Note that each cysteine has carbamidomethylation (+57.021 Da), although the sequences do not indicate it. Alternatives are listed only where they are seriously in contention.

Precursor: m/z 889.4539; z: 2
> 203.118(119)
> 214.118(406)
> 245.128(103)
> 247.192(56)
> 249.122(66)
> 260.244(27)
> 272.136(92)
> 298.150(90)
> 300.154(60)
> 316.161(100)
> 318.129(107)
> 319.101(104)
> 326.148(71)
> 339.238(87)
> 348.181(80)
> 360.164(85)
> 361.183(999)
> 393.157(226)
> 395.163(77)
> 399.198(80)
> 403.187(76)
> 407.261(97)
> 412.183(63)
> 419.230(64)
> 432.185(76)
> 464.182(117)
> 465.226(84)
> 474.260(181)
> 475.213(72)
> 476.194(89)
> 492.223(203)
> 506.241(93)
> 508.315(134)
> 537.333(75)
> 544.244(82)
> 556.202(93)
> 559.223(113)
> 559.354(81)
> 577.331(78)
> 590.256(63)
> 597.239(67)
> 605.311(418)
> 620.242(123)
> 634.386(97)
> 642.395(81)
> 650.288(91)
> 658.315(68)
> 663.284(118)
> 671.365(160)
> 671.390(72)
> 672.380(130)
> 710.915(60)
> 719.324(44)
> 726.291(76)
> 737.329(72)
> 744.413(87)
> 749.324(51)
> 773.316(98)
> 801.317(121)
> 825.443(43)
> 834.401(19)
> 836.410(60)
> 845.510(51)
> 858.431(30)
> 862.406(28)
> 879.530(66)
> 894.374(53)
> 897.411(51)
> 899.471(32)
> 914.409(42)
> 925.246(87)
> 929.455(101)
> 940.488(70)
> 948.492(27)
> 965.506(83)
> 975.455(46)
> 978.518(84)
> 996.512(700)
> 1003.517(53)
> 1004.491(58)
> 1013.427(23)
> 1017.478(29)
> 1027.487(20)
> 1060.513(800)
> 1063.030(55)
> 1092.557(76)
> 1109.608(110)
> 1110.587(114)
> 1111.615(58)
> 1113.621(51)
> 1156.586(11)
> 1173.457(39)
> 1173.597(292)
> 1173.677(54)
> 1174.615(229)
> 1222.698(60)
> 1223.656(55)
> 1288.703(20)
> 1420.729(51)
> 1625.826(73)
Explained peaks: 407.261 y3 +FLK, 508.315 y4 +T, 671.365 y5 +Y, 1060.513 y10, 1173.597 y11 +I, 214.118 b2 +VN, 361.183 b3 +F, 492.223 b4 +M, 605.311 b5 +I, 825.443 y7-64, 929.455 y8-17, 465.226 y8-17(2+), 996.512 y10-64, 1156.586 y11-17, 393.157 int(NFM), 412.183 int(YTF), 506.241 int(NFMI)
Interpretation: VNFMIIGGGM[+15.9949]AYTFLK (prob. 99%)
Modifications: oxidation on M10; Formula: C83H128N18O21S2; Calculated monoisotopic mass: 1776.8943 Da; Precursor mass error: -0.6 ppm; Intensity explained: 44%; Bond coverage: 8 of 15; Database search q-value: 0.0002; Protein: Phosphoglycerate kinase 2 (Pgk2, P09041); Residues: 231-246; Order taken from the database: V1-N2, G7-A11, F14-K16

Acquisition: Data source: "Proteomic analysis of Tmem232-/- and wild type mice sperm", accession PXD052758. Material from Mus musculus was analysed. The study asks how loss of the transmembrane protein TMEM232 causes immotile, malformed sperm and male infertility in mice. Sperm from caudal epididymides of three Tmem232 knockout and three wild-type adult mice were compared by TMT-labelled quantitative proteomics. Sample details: material: sperm from caudal epididymis; time: 8 weeks old; multiplexed genotypes: Tmem232 knockout and wild type. Proteolytic enzyme: trypsin. Instrument = timsTOF Pro. Note that fragments of known charge are reported as if singly charged.